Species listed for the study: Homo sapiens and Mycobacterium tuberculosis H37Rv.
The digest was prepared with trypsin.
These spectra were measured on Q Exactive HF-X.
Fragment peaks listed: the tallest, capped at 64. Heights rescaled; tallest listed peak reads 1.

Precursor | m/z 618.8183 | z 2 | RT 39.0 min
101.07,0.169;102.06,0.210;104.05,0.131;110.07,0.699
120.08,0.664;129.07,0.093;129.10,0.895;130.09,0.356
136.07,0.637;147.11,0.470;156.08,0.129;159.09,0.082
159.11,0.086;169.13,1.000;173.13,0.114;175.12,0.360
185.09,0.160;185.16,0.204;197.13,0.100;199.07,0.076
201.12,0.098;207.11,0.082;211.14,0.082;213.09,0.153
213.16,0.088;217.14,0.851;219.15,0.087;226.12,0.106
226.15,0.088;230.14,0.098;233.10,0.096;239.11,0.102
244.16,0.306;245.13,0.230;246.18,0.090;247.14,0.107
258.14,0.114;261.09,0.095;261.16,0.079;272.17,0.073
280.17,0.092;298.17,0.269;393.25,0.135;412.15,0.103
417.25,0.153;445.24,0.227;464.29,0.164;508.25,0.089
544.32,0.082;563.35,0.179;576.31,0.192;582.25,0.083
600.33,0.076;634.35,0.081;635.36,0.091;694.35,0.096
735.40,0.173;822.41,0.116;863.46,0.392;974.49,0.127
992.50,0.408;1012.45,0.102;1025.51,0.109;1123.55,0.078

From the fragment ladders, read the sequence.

Precursor: m/z 618.8183; charge: 2+; neutral mass: 1235.622 Da.

y series read C-terminus first; origin at water plus a proton (19.018):
y1 147.11: +128.09 = K
y2 246.18: +99.07 = V
y3 393.25: +147.07 = F
y4 464.29: +71.04 = A
y5 563.35: +99.06 = V
y7 735.40: +172.05 = a gap (could be D + G, in either order)
y ion 863.46: +128.06 = a gap (could be Q, or A + G, in either order)
y ion 992.50: +129.04 = E
y ion 1123.55: +131.05 = M
Delta mass, final y ion to intact peptide (MH+): 113.08 = L/I

From these steps alone: LME[128.06][172.05]VAFVK. L is written for L/I.

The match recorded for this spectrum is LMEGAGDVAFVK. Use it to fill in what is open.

128.06 = GA (calculated 128.059)
172.05 = GD (calculated 172.048)
Calculated mass 1235.622 Da; observed 1235.622 Da.

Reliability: almost certain, 99%
Peaks accounted for:
- 147.11: y(1) +K
- 246.18: y(2) +V
- 393.25: y(3) +F
- 464.29: y(4) +A
- 563.35: y(5) +V
- 735.40: y(7) +GD
- 863.46: y(9) +GA
- 992.50: y(10) +E
- 1123.55: y(11) +M
- 245.13: b(2) +LM
- 129.10: y(1)-H2O
- 130.09: y(1)-NH3
- 974.49: y(10)-H2O
- 217.14: a(2)
- 417.25: int. VAFV
- 102.06: immonium E
- 104.05: immonium M
- 120.08: immonium F